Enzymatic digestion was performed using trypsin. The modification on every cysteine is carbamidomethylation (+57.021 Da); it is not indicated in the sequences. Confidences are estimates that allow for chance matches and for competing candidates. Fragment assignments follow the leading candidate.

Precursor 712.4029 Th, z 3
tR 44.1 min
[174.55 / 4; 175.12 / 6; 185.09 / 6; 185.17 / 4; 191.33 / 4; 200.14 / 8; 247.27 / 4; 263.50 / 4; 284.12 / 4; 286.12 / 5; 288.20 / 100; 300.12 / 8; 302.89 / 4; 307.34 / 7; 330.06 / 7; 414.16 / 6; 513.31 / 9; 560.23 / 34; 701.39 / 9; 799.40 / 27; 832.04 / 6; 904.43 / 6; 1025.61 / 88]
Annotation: [(175.12, "y1"), (288.20, "y2"), (701.39, "y6"), (1025.61, "y9"), (513.31, "b5"), (284.12, "b3-NH3")]
Suggested sequence: KGDVIVGANQQPVKNIADLR
Confidence: strong, 90%
Modifications: none; Precursor error: +0.5 ppm; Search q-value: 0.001